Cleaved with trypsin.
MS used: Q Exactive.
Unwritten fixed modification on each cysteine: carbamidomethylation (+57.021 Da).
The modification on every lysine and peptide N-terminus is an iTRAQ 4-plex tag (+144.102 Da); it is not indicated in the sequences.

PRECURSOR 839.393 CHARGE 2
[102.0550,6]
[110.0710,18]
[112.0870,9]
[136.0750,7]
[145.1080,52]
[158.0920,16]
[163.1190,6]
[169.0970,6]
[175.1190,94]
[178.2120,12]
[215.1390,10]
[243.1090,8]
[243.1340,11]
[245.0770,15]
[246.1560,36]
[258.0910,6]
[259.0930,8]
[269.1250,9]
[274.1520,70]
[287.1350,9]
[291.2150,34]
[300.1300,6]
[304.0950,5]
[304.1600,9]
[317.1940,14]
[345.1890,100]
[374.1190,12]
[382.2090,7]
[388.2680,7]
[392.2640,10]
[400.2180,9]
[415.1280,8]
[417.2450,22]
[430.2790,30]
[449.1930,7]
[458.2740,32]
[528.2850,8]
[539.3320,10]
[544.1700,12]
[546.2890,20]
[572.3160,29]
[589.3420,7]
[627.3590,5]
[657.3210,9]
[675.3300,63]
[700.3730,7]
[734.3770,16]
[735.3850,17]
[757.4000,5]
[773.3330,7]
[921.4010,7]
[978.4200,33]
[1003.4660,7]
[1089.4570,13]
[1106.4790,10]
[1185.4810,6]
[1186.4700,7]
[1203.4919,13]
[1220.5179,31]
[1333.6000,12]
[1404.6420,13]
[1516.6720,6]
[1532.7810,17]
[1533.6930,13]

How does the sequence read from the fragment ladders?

The precursor has m/z 839.393 and charge 2+, which gives a neutral mass of 1676.771 Da.

In the y series, reading runs from the C-terminus and begins at water plus a proton (19.018):
y1 175.1190: +156.1012 = R
y2 304.1600: +129.0410 = E
y3 417.2450: +113.0850 = L/I
y4 546.2890: +129.0440 = E
y5 675.3300: +129.0410 = E
y7 921.4010: +246.0710 = a gap that may be D + M (this step gives no order)
y8 978.4200: +57.0190 = G
y9 1106.4790: +128.0590 = Q
y10 1220.5179: +114.0389 = N
y11 1333.6000: +113.0821 = L/I
y12 1404.6420: +71.0420 = A
The last y ion falls 273.14 short of MH+, which corresponds to E with the terminal +144.10

b series (read from the N-terminus; start 1.007, a proton):
b1 274.1520: +273.1447 = E with the terminal +144.10
b2 345.1890: +71.0370 = A
b3 458.2740: +113.0850 = L/I
b4 572.3160: +114.0420 = N
b5 700.3730: +128.0570 = Q
b6 757.4000: +57.0270 = G
b8 1003.4660: +246.0660 = a gap that may be D + M (this step gives no order)

Putting the steps together: EALNQG<gap 246.0660>EELER. This is not a full sequence. L is written for L/I.

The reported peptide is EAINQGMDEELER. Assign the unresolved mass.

MD weighs 246.067, for the gap of 246.0660.
The whole peptide comes to 1676.780 Da, against 1676.771 measured.

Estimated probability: 99%
Peak assignments:
- 102.0550: imm. E
- 112.0870: imm. R-NH3
- 145.1080: tag ion
- 158.0920: y_1-NH3
- 175.1190: y_1
- 215.1390: EL-CO internal
- 243.1090: NQ internal
- 243.1340: EL internal
- 245.0770: DE internal
- 246.1560: a_1
- 259.0930: EE internal
- 274.1520: b_1
- 287.1350: y_2-NH3
- 300.1300: NQG internal
- 304.0950: GMD internal
- 304.1600: y_2
- 317.1940: a_2
- 345.1890: b_2
- 374.1190: DEE internal
- 400.2180: y_3-NH3
- 417.2450: y_3
- 430.2790: a_3
- 458.2740: b_3
- 546.2890: y_4
- 572.3160: b_4
- 657.3210: y_5-H2O
- 675.3300: y_5
- 700.3730: b_5
- 757.4000: b_6
- 773.3330: y_6-NH3
- 921.4010: y_7
- 978.4200: y_8
- 1003.4660: b_8
- 1089.4570: y_9-NH3
- 1106.4790: y_9
- 1203.4919: y_10-NH3
- 1220.5179: y_10
- 1333.6000: y_11
- 1404.6420: y_12